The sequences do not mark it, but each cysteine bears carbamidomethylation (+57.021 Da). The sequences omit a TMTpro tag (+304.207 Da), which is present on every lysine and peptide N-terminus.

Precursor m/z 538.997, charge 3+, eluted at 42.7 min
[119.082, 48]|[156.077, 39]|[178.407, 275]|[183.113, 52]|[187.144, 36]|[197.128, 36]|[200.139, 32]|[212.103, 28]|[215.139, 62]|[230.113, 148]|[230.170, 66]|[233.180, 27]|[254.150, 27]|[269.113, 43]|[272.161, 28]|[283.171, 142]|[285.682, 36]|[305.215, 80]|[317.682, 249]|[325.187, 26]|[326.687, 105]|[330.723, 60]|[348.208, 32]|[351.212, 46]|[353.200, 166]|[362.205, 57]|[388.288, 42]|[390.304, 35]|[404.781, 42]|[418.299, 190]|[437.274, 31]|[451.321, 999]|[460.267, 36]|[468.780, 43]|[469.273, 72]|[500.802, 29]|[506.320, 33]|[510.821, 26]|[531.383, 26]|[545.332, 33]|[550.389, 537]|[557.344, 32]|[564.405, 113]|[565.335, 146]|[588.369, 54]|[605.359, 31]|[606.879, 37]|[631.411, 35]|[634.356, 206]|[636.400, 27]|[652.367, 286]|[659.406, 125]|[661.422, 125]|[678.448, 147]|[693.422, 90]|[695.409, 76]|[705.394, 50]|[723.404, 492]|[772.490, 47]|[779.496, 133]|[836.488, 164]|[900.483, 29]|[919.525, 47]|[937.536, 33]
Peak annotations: 451.321 is y1 | 550.389 is y2 | 723.404 is b4 | 652.367 is b3 | 634.356 is b3-18 | 418.299 is b1 | 836.488 is b5 | 230.113 is internal TQ | 678.448 is y3 | 565.335 is b2 | 779.496 is y4 | 659.406 is b4-64 | 661.422 is y3-17 | 305.215 is whole tag | 695.409 is a4 | 215.139 is internal LT | 588.369 is b3-64 | 705.394 is b4-18 | 772.490 is b5-64 | 919.525 is b6-18 | 197.128 is internal LT-18 | 187.144 is internal LT-28 | 390.304 is a1 | 937.536 is b6 | 272.161 is internal SAL | 212.103 is internal TQ-18 | 254.150 is internal SAL-18
Call: LM[+15.9949]SALTQVK
Conf.: very high, 99%
Mods: oxidation on M2
Calculated monoisotopic mass: 1613.9672 Da
Share of listed intensity explained: 65%
Bond coverage: 8 of 8
Precursor neutral mass: 1613.969 Da

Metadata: Species: Homo sapiens. HCT116 NP-40 lysates treated 30 min with 1 mM metabolite or water, heated 48-58 °C, soluble fraction pooled, SP3 trypsin/LysC digestion, TMTpro labelling, basic RP fractionation (12 fractions), nanoLC-MS/MS on Orbitrap Fusion Lumos, HCD MS2. Sample details: strain: HCT116; material: cell lysate; extract: soluble fraction after 48-58 °C heat gradient; multiplexed treatments: water control, O-acetyl-ADP-ribose, ADP-ribose, nicotinamide, NAD, AMP (1 mM each). Digestion: trypsin. The fragmentation method was HCD, and the measurements were made on Orbitrap Fusion Lumos.